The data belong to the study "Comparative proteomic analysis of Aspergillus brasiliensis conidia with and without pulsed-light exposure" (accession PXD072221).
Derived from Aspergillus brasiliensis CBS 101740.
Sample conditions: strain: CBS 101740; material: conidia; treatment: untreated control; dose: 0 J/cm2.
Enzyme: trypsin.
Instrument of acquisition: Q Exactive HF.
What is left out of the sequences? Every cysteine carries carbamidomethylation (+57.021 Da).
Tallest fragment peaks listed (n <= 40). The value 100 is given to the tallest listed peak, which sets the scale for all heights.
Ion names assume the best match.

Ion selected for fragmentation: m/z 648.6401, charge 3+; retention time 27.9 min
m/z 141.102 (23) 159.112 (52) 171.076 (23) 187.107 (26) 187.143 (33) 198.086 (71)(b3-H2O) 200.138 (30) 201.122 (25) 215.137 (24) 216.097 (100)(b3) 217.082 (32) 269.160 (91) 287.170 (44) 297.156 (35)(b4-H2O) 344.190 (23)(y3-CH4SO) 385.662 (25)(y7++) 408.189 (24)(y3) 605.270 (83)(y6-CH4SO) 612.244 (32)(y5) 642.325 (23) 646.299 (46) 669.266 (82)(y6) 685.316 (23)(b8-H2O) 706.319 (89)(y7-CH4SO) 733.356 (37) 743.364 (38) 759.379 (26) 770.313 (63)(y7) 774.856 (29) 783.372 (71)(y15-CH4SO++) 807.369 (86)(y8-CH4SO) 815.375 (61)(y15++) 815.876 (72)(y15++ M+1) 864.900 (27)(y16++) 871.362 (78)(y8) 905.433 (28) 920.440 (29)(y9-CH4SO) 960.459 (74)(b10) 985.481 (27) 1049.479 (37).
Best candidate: AGSVTDTAKEITTGGM(+15.99)NM(+15.99)K (0.90)
Modifications: oxidation on M16 and oxidation on M18 | Theoretical neutral mass: 1942.8976 Da | Backbone bonds with an ion: 8 of 18 | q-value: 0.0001 | Protein match: Uncharacterized protein (ASPBRDRAFT_191808, A0A1L9UV60) | Position in protein: 128-146 | Taxon: Aspergillus brasiliensis